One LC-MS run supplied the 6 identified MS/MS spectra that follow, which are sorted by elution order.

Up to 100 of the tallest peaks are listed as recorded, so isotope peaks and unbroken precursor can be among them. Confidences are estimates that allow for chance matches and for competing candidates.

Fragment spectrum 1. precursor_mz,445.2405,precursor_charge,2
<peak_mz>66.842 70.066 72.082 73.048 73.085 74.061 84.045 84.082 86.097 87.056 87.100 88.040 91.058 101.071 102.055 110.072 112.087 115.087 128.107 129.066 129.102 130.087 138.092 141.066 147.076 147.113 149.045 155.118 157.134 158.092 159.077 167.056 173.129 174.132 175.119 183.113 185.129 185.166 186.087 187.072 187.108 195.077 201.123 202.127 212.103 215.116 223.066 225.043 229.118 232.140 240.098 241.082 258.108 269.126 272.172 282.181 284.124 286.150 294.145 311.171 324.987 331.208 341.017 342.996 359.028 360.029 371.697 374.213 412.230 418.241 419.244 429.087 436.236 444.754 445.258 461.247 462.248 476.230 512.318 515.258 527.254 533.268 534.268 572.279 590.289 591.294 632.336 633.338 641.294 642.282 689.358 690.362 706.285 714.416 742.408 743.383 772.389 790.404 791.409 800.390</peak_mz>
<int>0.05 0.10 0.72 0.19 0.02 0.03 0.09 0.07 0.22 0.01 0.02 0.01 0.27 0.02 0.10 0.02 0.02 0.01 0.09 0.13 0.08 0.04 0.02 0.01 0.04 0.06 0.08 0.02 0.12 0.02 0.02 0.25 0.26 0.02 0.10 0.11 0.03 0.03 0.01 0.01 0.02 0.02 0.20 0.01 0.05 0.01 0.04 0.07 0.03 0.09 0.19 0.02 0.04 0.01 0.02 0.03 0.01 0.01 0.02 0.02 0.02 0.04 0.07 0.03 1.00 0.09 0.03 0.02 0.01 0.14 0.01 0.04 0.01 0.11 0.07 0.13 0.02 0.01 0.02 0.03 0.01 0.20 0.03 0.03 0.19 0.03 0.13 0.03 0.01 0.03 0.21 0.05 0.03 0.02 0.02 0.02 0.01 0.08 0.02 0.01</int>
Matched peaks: 175.119 (y1), 374.213 (y3), 461.247 (y4), 590.289 (y5), 689.358 (y6), 790.404 (y7), 201.123 (b2), 158.092 (y1-NH3), 286.150 (y2-NH3), 572.279 (y5-H2O), 772.389 (y7-H2O), 183.113 (b2-H2O), 282.181 (b3-H2O), 173.129 (a2), 436.236 (parent-H2O^2), 72.082 (imm V), 74.061 (imm T), 84.045 (imm E-H2O), 101.071 (imm Q), 102.055 (imm E), 112.087 (imm R-NH3), 73.085 (imm V 13C), 174.132 (a2 13C), 202.127 (b2 13C), 462.248 (y4 13C), 591.294 (y5 13C), 690.362 (y6 13C), 791.409 (y7 13C)
Best hit: VTVESAQR - very high, 99%
Explained intensity: 34%
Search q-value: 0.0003
Stretches of unproven order: A6-Q7

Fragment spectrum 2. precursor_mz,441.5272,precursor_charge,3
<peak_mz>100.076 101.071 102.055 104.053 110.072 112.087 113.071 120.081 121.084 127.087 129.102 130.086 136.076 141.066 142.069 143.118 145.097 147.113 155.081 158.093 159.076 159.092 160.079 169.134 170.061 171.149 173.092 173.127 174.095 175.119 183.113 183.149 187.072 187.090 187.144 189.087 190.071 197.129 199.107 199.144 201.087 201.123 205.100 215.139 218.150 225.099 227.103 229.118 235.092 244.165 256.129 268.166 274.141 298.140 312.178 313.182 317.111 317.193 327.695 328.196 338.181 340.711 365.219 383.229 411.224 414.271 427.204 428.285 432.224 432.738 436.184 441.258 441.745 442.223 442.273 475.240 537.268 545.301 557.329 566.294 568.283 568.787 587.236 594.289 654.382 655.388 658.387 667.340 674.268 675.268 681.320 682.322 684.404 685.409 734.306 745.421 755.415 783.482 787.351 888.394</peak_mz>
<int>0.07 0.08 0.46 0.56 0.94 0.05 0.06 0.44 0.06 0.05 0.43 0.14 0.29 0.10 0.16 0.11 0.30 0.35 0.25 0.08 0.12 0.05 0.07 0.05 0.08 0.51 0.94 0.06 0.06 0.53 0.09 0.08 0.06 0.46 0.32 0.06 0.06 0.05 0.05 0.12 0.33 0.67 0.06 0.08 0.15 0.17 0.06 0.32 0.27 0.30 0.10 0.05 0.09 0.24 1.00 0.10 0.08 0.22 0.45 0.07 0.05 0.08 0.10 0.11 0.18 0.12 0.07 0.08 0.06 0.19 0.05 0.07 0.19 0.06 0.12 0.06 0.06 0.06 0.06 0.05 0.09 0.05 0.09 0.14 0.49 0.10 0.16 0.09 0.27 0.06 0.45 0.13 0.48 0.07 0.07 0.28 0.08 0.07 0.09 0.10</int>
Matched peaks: 175.119 (y1), 312.178 (y2), 427.204 (y3), 587.236 (y4), 674.268 (y5), 787.351 (y6), 888.394 (y7), 158.093 (y1-NH3), 205.100 (y3-H2O^2), 235.092 (a2), 256.129 (TAT-H2O internal), 274.141 (TAT internal), 104.053 (imm M), 110.072 (imm H), 112.087 (imm R-NH3), 313.182 (y2 13C), 675.268 (y5 13C)
Best hit: MMTATLSC[Carbamidomethyl]DHR - very high, 99%
Explained intensity: 24%
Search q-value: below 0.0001
Stretches of unproven order: M1-A4

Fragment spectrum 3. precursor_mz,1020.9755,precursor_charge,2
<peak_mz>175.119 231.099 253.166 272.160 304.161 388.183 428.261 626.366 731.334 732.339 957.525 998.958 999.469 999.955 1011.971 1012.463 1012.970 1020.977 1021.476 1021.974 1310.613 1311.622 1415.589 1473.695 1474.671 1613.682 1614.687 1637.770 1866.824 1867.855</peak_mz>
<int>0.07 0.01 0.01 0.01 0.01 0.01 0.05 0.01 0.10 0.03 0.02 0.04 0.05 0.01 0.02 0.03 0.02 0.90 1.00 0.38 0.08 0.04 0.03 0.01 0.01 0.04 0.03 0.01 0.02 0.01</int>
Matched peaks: 175.119 (y1), 304.161 (y2), 731.334 (y5), 1415.589 (y11), 1613.682 (y13), 272.160 (b3), 428.261 (b4), 626.366 (b6), 1310.613 (b12), 1866.824 (b16), 388.183 (y3-NH3), 1011.971 (parent-H2O^2), 1012.463 (parent-NH3^2), 1020.977 (parent^2), 231.099 (TE internal), 732.339 (y5 13C), 1012.970 (parent-NH3^2 13C), 1021.476 (parent^2 13C), 1021.974 (parent^2 13C2), 1311.622 (b12 13C), 1614.687 (y13 13C)
Best hit: SAIRPTPC[Carbamidomethyl]PQSDYYTER - high, 90%
Explained intensity: 95%
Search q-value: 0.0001
Stretches of unproven order: S1-I3, P5-T6, P7-D12, Y13-T15

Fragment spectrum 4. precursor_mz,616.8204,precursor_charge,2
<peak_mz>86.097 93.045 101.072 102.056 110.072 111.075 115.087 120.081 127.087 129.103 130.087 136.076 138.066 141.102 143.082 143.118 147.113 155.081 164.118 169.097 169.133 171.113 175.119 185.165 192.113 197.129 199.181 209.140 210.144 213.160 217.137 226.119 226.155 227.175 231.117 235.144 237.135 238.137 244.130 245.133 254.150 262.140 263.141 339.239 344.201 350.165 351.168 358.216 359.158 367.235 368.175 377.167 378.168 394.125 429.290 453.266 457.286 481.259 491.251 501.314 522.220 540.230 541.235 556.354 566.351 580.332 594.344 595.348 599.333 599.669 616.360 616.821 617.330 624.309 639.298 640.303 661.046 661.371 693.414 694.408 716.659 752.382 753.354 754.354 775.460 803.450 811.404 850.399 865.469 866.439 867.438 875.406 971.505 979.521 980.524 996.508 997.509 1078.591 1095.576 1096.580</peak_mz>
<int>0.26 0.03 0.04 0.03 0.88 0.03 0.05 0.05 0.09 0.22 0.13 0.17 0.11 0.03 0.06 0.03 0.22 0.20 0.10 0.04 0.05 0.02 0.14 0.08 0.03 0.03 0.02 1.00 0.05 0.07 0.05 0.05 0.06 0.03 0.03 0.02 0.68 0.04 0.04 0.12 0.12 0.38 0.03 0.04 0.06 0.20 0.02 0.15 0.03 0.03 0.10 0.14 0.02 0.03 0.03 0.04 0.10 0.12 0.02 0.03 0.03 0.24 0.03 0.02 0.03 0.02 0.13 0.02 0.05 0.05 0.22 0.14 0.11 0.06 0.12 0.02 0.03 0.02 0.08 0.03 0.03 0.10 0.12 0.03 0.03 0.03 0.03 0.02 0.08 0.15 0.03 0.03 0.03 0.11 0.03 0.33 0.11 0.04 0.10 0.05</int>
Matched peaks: 147.113 (y1), 262.140 (y2), 377.167 (y3), 540.230 (y4), 639.298 (y5), 752.382 (y6), 865.469 (y7), 996.508 (y8), 1095.576 (y9), 237.135 (b2), 368.175 (b3), 481.259 (b4), 594.344 (b5), 693.414 (b6), 971.505 (b8), 129.103 (y1-H2O), 130.087 (y1-NH3), 244.130 (y2-H2O), 359.158 (y3-H2O), 522.220 (y4-H2O), 350.165 (b3-H2O), 209.140 (a2), 453.266 (a4), 566.351 (a5), 616.821 (parent^2), 185.165 (LV-CO internal), 199.181 (IL-CO internal), 213.160 (LV internal), 217.137 (MI-CO internal), 227.175 (IL internal), 231.117 (VM internal), 235.144 (VY-CO internal), 245.133 (MI internal), 263.141 (VY internal), 344.201 (VMI internal), 358.216 (MIL internal), 378.168 (VYD internal), 394.125 (YDD internal), 457.286 (VMIL internal), 491.251 (LVYD internal), 86.097 (imm L/I), 110.072 (imm H), 136.076 (imm Y), 111.075 (imm H 13C), 210.144 (a2 13C), 238.137 (b2 13C), 351.168 (b3-H2O 13C), 541.235 (y4 13C), 595.348 (b5 13C), 640.303 (y5 13C), 997.509 (y8 13C), 1096.580 (y9 13C)
Best hit: HVMILVYDDK - very high, 99%
Explained intensity: 72%
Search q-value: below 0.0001
Stretches of unproven order: none

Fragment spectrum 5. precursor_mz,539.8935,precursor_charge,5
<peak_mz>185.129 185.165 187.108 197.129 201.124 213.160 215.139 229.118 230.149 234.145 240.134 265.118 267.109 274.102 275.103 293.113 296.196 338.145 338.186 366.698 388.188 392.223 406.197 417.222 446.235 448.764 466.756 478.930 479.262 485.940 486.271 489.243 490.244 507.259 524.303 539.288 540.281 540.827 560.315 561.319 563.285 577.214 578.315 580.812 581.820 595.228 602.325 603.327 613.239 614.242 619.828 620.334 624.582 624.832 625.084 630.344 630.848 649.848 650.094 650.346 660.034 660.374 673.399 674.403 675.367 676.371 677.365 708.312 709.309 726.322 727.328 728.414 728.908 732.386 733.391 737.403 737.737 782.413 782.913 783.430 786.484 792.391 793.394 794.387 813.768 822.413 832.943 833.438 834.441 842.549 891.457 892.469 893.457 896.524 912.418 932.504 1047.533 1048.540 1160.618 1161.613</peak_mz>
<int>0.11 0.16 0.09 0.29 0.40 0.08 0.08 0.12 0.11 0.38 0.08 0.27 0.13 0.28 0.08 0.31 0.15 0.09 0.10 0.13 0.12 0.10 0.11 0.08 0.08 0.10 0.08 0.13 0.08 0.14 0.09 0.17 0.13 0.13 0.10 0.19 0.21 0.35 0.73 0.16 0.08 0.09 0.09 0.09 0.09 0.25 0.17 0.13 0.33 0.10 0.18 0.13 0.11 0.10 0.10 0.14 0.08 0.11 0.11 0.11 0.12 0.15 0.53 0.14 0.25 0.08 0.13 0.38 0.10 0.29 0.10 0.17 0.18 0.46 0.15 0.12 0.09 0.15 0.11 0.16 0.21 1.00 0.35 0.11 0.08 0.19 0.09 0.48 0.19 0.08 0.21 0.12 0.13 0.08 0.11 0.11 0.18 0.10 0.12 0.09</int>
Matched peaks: 234.145 (y2), 578.315 (y5), 675.367 (y6), 338.186 (y6^2), 732.386 (y7), 366.698 (y7^2), 833.438 (y8), 417.222 (y8^2), 932.504 (y9), 466.756 (y9^2), 1047.533 (y10), 1160.618 (y11), 580.812 (y11^2), 630.344 (y12^2), 728.414 (y14^2), 485.940 (y14^3), 660.034 (y19^3), 737.403 (y21^3), 201.124 (b2), 912.418 (b9), 240.134 (b3-H2O), 230.149 (a3), 274.102 (TGD internal), 296.196 (PVV internal), 275.103 (TGD internal 13C), 486.271 (y14^3 13C), 630.848 (y12^2 13C), 660.374 (y19^3 13C), 676.371 (y6 13C), 733.391 (y7 13C), 737.737 (y21^3 13C), 834.441 (y8 13C), 1048.540 (y10 13C), 1161.613 (y11 13C)
Best hit: VTGDLTMHGVTKPVVLDVTGPSKESK - very high, 99%
Explained intensity: 32%
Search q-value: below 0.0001
Stretches of unproven order: V1-T2, G3-L5, T6-M7, H8-G9, V10-K12, P13-V14, S22-E24, S25-K26

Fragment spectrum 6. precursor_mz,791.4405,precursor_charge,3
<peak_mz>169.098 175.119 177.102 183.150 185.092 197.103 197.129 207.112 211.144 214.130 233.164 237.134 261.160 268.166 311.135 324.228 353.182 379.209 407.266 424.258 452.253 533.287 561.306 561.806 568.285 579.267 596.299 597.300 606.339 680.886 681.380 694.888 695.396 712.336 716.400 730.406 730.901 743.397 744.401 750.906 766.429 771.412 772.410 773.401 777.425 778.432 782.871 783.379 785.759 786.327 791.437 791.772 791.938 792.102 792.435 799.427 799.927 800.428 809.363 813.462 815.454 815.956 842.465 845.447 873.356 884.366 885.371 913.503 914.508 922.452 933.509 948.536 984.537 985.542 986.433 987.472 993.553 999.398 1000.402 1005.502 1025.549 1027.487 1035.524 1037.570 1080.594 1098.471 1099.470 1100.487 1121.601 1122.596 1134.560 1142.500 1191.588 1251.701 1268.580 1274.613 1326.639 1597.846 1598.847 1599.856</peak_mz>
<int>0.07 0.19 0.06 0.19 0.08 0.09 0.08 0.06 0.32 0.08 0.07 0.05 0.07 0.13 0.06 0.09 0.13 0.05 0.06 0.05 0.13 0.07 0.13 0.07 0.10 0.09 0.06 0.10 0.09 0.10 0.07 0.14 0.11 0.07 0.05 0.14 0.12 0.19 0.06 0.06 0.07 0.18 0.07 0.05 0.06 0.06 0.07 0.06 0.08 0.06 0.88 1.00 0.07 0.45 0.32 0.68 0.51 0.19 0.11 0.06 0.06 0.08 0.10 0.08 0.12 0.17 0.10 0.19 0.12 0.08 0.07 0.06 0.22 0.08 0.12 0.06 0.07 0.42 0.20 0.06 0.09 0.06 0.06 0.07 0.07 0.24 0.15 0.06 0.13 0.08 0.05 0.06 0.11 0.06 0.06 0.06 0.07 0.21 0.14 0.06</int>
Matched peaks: 175.119 (y1), 606.339 (y5), 743.397 (y6), 842.465 (y7), 913.503 (y8), 984.537 (y9), 1121.601 (y10), 561.306 (y10^2), 214.130 (b2), 568.285 (b6), 1037.570 (b10), 1251.701 (b12), 694.888 (b13^2), 730.406 (b14^2), 815.454 (b16^2), 197.103 (b2-NH3), 777.425 (b8-NH3), 785.759 (parent-NH3^3), 791.437 (parent^3), 379.209 (HAAV internal), 561.806 (y10^2 13C), 695.396 (b13^2 13C), 730.901 (b14^2 13C), 744.401 (y6 13C), 778.432 (b8-NH3 13C), 791.772 (parent^3 13C), 792.102 (parent^3 13C2), 792.435 (parent^3 13C3), 815.956 (b16^2 13C), 914.508 (y8 13C), 985.542 (y9 13C), 1122.596 (y10 13C)
Best hit: GRPAADILKDTLHAAVHGINFR - very high, 99%
Explained intensity: 42%
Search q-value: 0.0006
Stretches of unproven order: G1-R2, P3-D6, I7-D10, T11-L12, G18-F21

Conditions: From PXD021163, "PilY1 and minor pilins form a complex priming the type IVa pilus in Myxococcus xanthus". The material is from Myxococcus xanthus DK 1622. The sample: strain: DK1622 derivative. Cleavage enzyme: trypsin. The measurements were made on Q Exactive.